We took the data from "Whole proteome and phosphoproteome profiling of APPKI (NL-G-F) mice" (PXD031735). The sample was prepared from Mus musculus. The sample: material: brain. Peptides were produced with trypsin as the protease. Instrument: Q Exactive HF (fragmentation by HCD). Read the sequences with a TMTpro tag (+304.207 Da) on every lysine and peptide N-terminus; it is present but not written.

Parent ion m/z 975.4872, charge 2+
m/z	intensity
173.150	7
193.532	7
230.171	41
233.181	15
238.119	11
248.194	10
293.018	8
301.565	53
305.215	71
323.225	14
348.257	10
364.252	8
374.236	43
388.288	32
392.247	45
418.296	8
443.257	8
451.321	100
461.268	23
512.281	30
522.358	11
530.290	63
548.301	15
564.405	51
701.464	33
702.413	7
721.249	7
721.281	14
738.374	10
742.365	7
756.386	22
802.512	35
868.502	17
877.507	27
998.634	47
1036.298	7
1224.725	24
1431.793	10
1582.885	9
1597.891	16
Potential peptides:
1. SS(+79.97)S(+79.97)PEPVTHLK - very likely
2. S(+79.97)SS(+79.97)PEPVTHLK - long shot
Elemental formula: C67[13C]14H136N16[15N]4O30P2
Monoisotopic mass: 1948.9558 Da
Mass error: +2.1 ppm
Bonds covered: 7 of 10
Protein: Rho GTPase-activating protein 1 (Arhgap1, Q5FWK3)
Residues: 49-59
Assignments under the best match:
173.150	7	?
193.532	7	?
230.171	41	?
233.181	15	?
238.119	11	?
248.194	10	?
293.018	8	?
301.565	53	?
305.215	71	cleaved tag
323.225	14	?
348.257	10	?
364.252	8	a1
374.236	43	?
388.288	32	?
392.247	45	b1
418.296	8	?
443.257	8	?
451.321	100	y1
461.268	23	b2-H3PO4
512.281	30	?
522.358	11	?
530.290	63	?
548.301	15	?
564.405	51	y2
701.464	33	y3
702.413	7	?
721.249	7	?
721.281	14	?
738.374	10	?
742.365	7	?
756.386	22	?
802.512	35	y4
868.502	17	?
877.507	27	?
998.634	47	y6
1036.298	7	?
1224.725	24	y8
1431.793	10	?
1582.885	9	?
1597.891	16	?